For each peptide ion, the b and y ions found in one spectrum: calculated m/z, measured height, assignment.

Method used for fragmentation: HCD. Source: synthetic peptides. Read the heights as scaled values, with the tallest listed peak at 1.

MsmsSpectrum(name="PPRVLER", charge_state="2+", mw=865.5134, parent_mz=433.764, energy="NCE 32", ions={175.119: (1.00, "y1"), 195.113: (0.05, "b2"), 282.187: (0.01, "b5 2+"), 304.162: (0.03, "y2"), 336.711: (0.27, "y5 2+"), 346.708: (0.05, "b6 2+"), 351.214: (0.07, "b3"), 385.238: (0.63, "y6 2+"), 417.246: (0.08, "y3"), 450.282: (0.05, "b4"), 516.314: (0.28, "y4"), 563.366: (0.09, "b5"), 672.415: (0.04, "y5"), 692.409: (0.63, "b6"), 769.468: (0.07, "y6")})

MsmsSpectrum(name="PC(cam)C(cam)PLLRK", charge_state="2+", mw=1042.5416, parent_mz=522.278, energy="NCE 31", ions={147.113: (0.03, "y1"), 258.091: (0.65, "b2"), 303.214: (0.07, "y2"), 313.721: (0.02, "y5 2+"), 393.736: (0.07, "y6 2+"), 416.298: (0.05, "y3"), 418.121: (0.29, "b3"), 449.225: (0.08, "b7 2+"), 473.752: (0.37, "y7 2+"), 515.174: (0.01, "b4"), 529.382: (0.04, "y4"), 626.435: (0.94, "y5"), 628.258: (0.03, "b5"), 741.342: (0.02, "b6"), 786.465: (1.00, "y6"), 897.443: (0.01, "b7"), 946.496: (0.62, "y7")})

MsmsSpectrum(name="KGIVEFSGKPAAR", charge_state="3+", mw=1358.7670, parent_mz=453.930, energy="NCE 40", ions={159.100: (0.01, "y3 2+"), 175.119: (0.19, "y1"), 186.124: (0.23, "b2"), 207.627: (0.14, "y4 2+"), 246.156: (0.05, "y2"), 271.674: (0.01, "y5 2+"), 299.208: (0.04, "b3"), 317.193: (0.15, "y3"), 343.701: (0.03, "y7 2+"), 398.276: (0.06, "b4"), 414.246: (1.00, "y4"), 417.235: (0.06, "y8 2+"), 481.756: (0.03, "y9 2+"), 527.319: (0.05, "b5"), 531.291: (0.02, "y10 2+"), 542.341: (0.04, "y5"), 587.833: (0.01, "y11 2+"), 599.362: (0.15, "y6"), 616.343: (0.01, "y12 2+"), 674.387: (0.02, "b6"), 686.394: (0.19, "y7"), 761.419: (0.01, "b7"), 818.441: (0.01, "b8"), 833.463: (0.13, "y8"), 962.505: (0.09, "y9"), 1061.574: (0.03, "y10")})

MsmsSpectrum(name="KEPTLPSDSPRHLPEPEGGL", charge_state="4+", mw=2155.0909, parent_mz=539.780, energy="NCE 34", ions={132.102: (1.00, "y1"), 189.123: (0.38, "y2"), 246.145: (0.10, "y3"), 258.145: (0.26, "b2"), 355.198: (0.02, "b3"), 456.245: (0.36, "b4"), 472.240: (0.22, "y5"), 486.928: (0.02, "b13 3+"), 519.279: (0.02, "b14 3+"), 562.293: (0.18, "b15 3+"), 569.329: (0.24, "b5"), 594.644: (0.05, "b16 3+"), 601.320: (0.12, "y11 2+"), 604.817: (0.02, "b11 2+"), 637.658: (0.05, "b17 3+"), 644.836: (0.03, "y12 2+"), 656.666: (0.06, "b18 3+"), 673.347: (0.07, "b12 2+"), 675.673: (0.05, "b19 3+"), 698.336: (0.07, "y7"), 729.889: (0.22, "b13 2+"), 745.865: (0.04, "y14 2+"), 794.392: (0.19, "y15 2+"), 842.936: (0.34, "b15 2+"), 868.441: (0.04, "b8"), 891.463: (0.07, "b16 2+"), 1201.632: (0.05, "y11")})

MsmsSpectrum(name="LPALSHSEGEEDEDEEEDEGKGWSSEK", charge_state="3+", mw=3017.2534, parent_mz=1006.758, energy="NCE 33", ions={147.113: (0.20, "y1"), 211.144: (0.20, "b2"), 276.155: (0.10, "y2"), 282.181: (0.42, "b3"), 363.187: (0.19, "y3"), 395.265: (0.08, "b4"), 439.722: (0.03, "y8 2+"), 450.219: (0.41, "y4"), 482.297: (0.07, "b5"), 504.243: (0.08, "y9 2+"), 511.251: (0.02, "b10 2+"), 561.757: (0.09, "y10 2+"), 575.772: (0.03, "b11 2+"), 619.356: (0.10, "b6"), 626.278: (0.09, "y11 2+"), 633.286: (0.11, "b12 2+"), 636.299: (0.15, "y5"), 690.799: (0.09, "y12 2+"), 693.320: (0.57, "y6"), 697.807: (0.02, "b13 2+"), 706.388: (0.07, "b7"), 755.321: (0.30, "y13 2+"), 812.834: (0.06, "y14 2+"), 819.842: (0.07, "b15 2+"), 821.415: (0.10, "y7"), 835.431: (0.10, "b8"), 877.355: (0.04, "y15 2+"), 878.437: (0.36, "y8"), 884.363: (0.03, "b16 2+"), 934.869: (0.03, "y16 2+"), 999.390: (0.03, "y17 2+"), 1007.479: (1.00, "y9"), 1021.495: (0.11, "b10"), 1092.422: (0.03, "y19 2+"), 1122.506: (0.24, "y10"), 1150.537: (0.12, "b11"), 1156.943: (0.04, "y20 2+"), 1191.988: (0.04, "b22 2+"), 1200.459: (0.07, "y21 2+"), 1251.549: (0.19, "y11"), 1265.564: (0.09, "b12"), 1268.989: (0.07, "y22 2+"), 1312.505: (0.07, "y23 2+"), 1380.591: (0.11, "y12"), 1394.607: (0.08, "b13"), 1509.634: (0.14, "y13"), 1624.661: (0.04, "y14"), 1638.677: (0.04, "b15"), 1868.730: (0.03, "y16")})

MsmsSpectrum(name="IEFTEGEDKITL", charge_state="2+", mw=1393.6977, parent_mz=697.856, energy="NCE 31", ions={132.102: (0.11, "y1"), 233.150: (0.41, "y2"), 243.134: (1.00, "b2"), 346.234: (0.01, "y3"), 390.202: (0.12, "b3"), 474.329: (0.08, "y4"), 491.250: (0.05, "b4"), 503.259: (0.01, "y9 2+"), 576.793: (0.01, "y10 2+"), 581.785: (0.01, "b10 2+"), 589.356: (0.08, "y5"), 620.293: (0.03, "b5"), 632.309: (0.02, "b11 2+"), 677.314: (0.01, "b6"), 718.398: (0.02, "y6"), 775.420: (0.21, "y7"), 806.357: (0.03, "b7"), 904.462: (0.15, "y8"), 1005.510: (0.19, "y9"), 1049.479: (0.12, "b9"), 1152.578: (0.22, "y10"), 1162.563: (0.13, "b10"), 1263.610: (0.04, "b11"), 1281.621: (0.06, "y11")})

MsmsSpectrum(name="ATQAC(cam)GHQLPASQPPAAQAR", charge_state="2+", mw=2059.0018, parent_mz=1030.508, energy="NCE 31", ions={175.119: (0.05, "y1"), 246.156: (0.03, "y2"), 301.151: (0.03, "b3"), 372.188: (0.05, "b4"), 374.215: (0.05, "y3"), 445.252: (0.04, "y4"), 532.218: (0.04, "b5"), 613.342: (0.06, "y6"), 710.394: (0.62, "y7"), 726.299: (0.15, "b7"), 736.392: (0.05, "y14 2+"), 838.453: (0.06, "y8"), 854.357: (0.38, "b8"), 880.436: (0.05, "y17 2+"), 925.485: (0.10, "y9"), 967.441: (0.50, "b9"), 996.522: (0.07, "y10"), 1093.575: (1.00, "y11"), 1135.531: (0.03, "b11"), 1206.659: (0.29, "y12"), 1222.563: (0.03, "b12"), 1334.718: (0.15, "y13"), 1350.622: (0.12, "b13"), 1471.776: (0.07, "y14"), 1528.798: (0.05, "y15")})

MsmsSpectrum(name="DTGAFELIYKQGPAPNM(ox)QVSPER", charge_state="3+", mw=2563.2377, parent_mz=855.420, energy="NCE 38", ions={175.119: (0.56, "y1"), 217.082: (0.34, "b2"), 274.103: (0.89, "b3"), 304.162: (0.03, "y2"), 345.140: (0.73, "b4"), 401.214: (0.65, "y3"), 488.246: (1.00, "y4"), 488.729: (0.03, "y8 2+"), 492.209: (0.16, "b5"), 537.256: (0.38, "y9 2+"), 587.315: (0.43, "y5"), 621.251: (0.23, "b6"), 649.812: (0.07, "y12 2+"), 715.373: (0.35, "y6"), 734.336: (0.21, "b7"), 777.888: (0.10, "y14 2+"), 847.420: (0.03, "b8"), 859.420: (0.07, "y15 2+"), 862.409: (0.13, "y7"), 915.962: (0.03, "y16 2+"), 925.443: (0.03, "b17 2+"), 976.452: (0.14, "y8"), 1073.504: (0.41, "y9"), 1144.542: (0.05, "y10"), 1241.594: (0.15, "y11"), 1298.616: (0.30, "y12"), 1426.674: (0.10, "y13"), 1554.769: (0.04, "y14")})

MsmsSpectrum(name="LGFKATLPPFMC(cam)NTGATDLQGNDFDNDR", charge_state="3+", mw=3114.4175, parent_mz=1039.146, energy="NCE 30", ions={175.119: (0.16, "y1"), 290.146: (0.05, "y2"), 318.181: (0.01, "b3"), 404.189: (0.25, "y3"), 414.753: (0.09, "b8 2+"), 446.276: (0.06, "b4"), 463.279: (0.03, "b9 2+"), 517.313: (0.09, "b5"), 519.216: (0.14, "y4"), 536.813: (0.06, "b10 2+"), 540.721: (0.03, "y9 2+"), 597.263: (0.03, "y10 2+"), 618.361: (0.23, "b6"), 666.284: (0.26, "y5"), 705.300: (0.03, "y12 2+"), 731.445: (0.98, "b7"), 781.311: (0.13, "y6"), 789.894: (0.04, "b14 2+"), 828.498: (0.07, "b8"), 853.923: (0.03, "b16 2+"), 895.354: (0.10, "y7"), 904.447: (0.03, "b17 2+"), 952.375: (0.79, "y8"), 961.961: (0.03, "b18 2+"), 1018.503: (0.05, "b19 2+"), 1072.619: (0.13, "b10"), 1080.434: (0.29, "y9"), 1144.471: (0.04, "y20 2+"), 1192.997: (0.56, "y21 2+"), 1193.518: (1.00, "y10"), 1203.659: (0.11, "b11"), 1308.545: (0.22, "y11"), 1363.690: (0.04, "b12"), 1409.593: (0.27, "y12"), 1477.733: (0.03, "b13"), 1480.630: (0.07, "y13"), 1537.651: (0.20, "y14"), 1638.699: (0.05, "y15"), 1752.742: (0.03, "y16")})

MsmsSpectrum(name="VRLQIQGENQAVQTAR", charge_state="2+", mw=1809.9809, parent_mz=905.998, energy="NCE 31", ions={175.119: (1.00, "y1"), 256.177: (0.23, "b2"), 347.204: (0.19, "y3"), 369.261: (0.18, "b3"), 475.262: (0.26, "y4"), 583.817: (0.30, "b10 2+"), 619.336: (0.49, "b11 2+"), 738.462: (0.20, "b6"), 887.469: (0.80, "y8"), 924.526: (0.29, "b8"), 1038.569: (0.20, "b9"), 1073.533: (0.89, "y10"), 1201.592: (0.74, "y11"), 1237.665: (0.38, "b11"), 1314.676: (0.38, "y12"), 1336.733: (0.61, "b12"), 1442.735: (0.21, "y13"), 1464.792: (0.26, "b13"), 1555.819: (0.59, "y14"), 1636.877: (0.45, "b15")})